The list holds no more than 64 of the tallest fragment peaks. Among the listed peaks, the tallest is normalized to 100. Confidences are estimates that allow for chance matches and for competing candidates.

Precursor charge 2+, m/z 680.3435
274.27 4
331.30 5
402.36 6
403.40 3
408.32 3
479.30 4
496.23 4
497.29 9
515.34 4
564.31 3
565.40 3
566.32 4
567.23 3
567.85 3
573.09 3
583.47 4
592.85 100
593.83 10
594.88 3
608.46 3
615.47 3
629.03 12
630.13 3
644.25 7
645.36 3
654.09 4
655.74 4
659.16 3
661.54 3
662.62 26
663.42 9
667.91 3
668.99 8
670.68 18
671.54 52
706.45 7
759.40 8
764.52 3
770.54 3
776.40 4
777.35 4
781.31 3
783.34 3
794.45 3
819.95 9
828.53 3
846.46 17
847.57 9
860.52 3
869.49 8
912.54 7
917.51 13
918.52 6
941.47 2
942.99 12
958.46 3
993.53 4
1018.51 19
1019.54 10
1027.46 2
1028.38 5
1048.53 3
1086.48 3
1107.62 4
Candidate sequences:
#1 GNGLTASDELQVR, 99%
PTMs: none
Theoretical neutral mass: 1358.6790 Da
Explained intensity: 33%
Observed mass: 1358.672 Da
Order taken from the database: G1-G3, D8-E9, V12-R13
Assignments: 671.54: precursor-H2O++ | 1018.51: y9 | 846.46: y7 | 917.51: y8 | 1019.54: y9 isotope | 497.29: b6-NH3 or y4-H2O | 847.57: y7 isotope | 759.40: y6 | 918.52: y8 isotope | 402.36: y3 | 515.34: y4 | 496.23: b6-H2O | 566.32: y10++ | 274.27: y2 | 1086.48: b11 | 958.46: b10 | 941.47: b10-NH3

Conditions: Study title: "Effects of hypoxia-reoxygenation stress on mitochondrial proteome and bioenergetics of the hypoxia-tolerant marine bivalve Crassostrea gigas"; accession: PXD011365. The origin of the sample is Magallana gigas. Sample details: material: gill mitochondria; extract: phosphoprotein-enriched mitochondrial proteins. The protease used was trypsin. Fragment m/z values are accurate only to about 0.5.